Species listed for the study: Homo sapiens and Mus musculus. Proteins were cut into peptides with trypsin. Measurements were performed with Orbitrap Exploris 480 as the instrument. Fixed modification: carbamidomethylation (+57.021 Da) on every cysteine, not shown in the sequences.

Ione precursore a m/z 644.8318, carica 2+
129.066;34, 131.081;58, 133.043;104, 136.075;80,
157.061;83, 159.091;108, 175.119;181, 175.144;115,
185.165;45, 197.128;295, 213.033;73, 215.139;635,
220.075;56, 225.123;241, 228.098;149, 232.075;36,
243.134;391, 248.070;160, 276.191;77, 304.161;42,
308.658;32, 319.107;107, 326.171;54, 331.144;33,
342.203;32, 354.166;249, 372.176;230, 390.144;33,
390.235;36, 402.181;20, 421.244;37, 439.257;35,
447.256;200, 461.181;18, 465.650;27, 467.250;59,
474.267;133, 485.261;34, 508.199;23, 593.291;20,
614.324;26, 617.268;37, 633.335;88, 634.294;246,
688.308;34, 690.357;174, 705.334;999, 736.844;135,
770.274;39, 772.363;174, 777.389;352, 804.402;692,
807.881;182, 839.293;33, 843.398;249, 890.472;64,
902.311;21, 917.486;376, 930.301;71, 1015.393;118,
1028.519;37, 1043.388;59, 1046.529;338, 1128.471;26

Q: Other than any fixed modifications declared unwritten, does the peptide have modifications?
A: No reportable modification.

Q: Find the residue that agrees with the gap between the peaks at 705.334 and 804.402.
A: Observed difference: 99.068. Matching residue: valine (V). Residue mass: 99.068.

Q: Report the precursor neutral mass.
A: The m/z less the proton mass (1.00728), all multiplied by 2, is 1287.649 Da.

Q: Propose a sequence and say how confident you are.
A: ELELVACGLER [99%]

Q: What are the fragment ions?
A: 705.334: y6; 804.402: y7; 215.139: a2; 243.134: b2; 917.486: y8; 1046.529: y9; 354.166: b3-H2O; 634.294: y5; 225.123: b2-H2O; 372.176: b3; 175.119: y1; 474.267: y4; 133.043: imm. C(cam); 467.250: b4-H2O; 304.161: y2; 617.268: y5-NH3; 1028.519: y9-H2O; 232.075: internal AC; 485.261: b4; 688.308: y6-NH3; 331.144: internal VAC; 342.203: internal ELV; 402.181: internal ACGL

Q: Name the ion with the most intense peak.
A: At m/z 705.334: y6, corresponding to the last 6 residues (ACGLER), charge 1+.

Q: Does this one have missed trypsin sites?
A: Zero.

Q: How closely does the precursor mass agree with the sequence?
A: The theoretical value, m/z 644.8319, yields a relative error of -0.2 ppm.

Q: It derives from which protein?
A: Volume-regulated anion channel subunit LRRC8E (LRRC8E, Q6NSJ5, Homo sapiens), residues 586 to 596; it is shared, with other genes numbering 1.